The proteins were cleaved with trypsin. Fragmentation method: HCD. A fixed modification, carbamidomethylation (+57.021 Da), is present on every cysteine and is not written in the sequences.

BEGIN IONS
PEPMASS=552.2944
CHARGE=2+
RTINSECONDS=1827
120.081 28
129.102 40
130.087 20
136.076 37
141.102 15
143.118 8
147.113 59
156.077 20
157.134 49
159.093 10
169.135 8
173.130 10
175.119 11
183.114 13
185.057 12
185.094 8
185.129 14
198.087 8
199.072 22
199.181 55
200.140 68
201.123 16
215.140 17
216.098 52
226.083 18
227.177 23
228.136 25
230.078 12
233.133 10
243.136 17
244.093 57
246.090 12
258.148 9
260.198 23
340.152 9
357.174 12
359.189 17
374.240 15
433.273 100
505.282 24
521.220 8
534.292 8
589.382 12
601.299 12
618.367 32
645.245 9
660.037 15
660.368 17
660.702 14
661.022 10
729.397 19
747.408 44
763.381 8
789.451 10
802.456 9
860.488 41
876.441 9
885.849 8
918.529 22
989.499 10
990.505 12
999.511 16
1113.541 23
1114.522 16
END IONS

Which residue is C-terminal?
Residue: lysine (K).

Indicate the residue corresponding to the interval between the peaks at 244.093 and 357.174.
Difference 113.081, in line with leucine or isoleucine (L/I) (residue mass 113.084).

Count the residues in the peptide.
9 amino acid residues.

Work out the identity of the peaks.
147.113 y1 +K | 260.198 y2 +I | 374.240 y3 +N | 505.282 y4 +M | 618.367 y5 +L | 747.408 y6 +E | 860.488 y7 +L | 244.093 b2 +NE | 357.174 b3 +L | 129.102 y1-H2O | 130.087 y1-NH3 | 729.397 y6-H2O | 226.083 b2-H2O | 340.152 b3-NH3 | 216.098 a2

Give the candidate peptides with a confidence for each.
NELELMNIK
Reliability: very high, 99%

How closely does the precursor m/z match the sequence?
From the calculated m/z, 552.2919, an error of +4.5 ppm follows.

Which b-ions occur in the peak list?
b2 and b3.

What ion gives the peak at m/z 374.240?
The m/z 374.240 peak is y3, meaning the last 3 residues (NIK), charge 1+.

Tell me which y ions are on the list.
y1, y2, y3, y4, y5, y6 and y7.